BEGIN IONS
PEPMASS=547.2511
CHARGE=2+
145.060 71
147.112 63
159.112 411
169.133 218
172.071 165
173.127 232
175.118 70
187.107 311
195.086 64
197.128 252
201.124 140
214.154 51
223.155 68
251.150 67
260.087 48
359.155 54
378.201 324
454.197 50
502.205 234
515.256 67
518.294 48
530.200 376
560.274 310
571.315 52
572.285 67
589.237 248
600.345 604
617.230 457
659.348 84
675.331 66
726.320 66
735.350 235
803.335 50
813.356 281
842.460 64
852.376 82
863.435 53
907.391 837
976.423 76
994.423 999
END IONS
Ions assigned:
145.060 → int. SG
159.112 → a(2)
169.133 → int. PV-CO
187.107 → b(2)
195.086 → int. GH
197.128 → int. PV
260.087 → int. SGD
359.155 → b(4)
378.201 → y(3)
454.197 → y(8)^2
515.256 → y(4)
572.285 → y(5)
735.350 → y(6)
813.356 → b(8)
907.391 → y(8)
976.423 → y(9)-H2O
994.423 → y(9)
Sequence: VSGDYGHPVY
Posterior probability: 99%
Could also be: nothing close
Chemical formula: C50H68N12O16 | Calculated monoisotopic mass: 1092.4876 Da | Precursor mass error: +0.0 ppm | Cleavages seen: 7 of 9 | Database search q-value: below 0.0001 | Measured neutral mass: 1092.488 Da | Order not fixed by the main ion series: G3-D4, V9-Y10

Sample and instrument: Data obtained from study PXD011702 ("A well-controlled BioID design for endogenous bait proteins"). The sample derives from Homo sapiens. Sample conditions: strain: HCT116; material: cells; treatment: doxorubicin and biotin; dose: doxorubicin 1 µM; biotin 50 µM; time: 24 h; medium: McCoy's 5A with dialyzed FBS; extract: streptavidin enrichment of biotinylated proteins. Peptides were produced with trypsin as the protease. The experiment used Q Exactive as its mass spectrometer. Processing: isotope clusters collapsed and converted to charge 1; other peaks left as measured.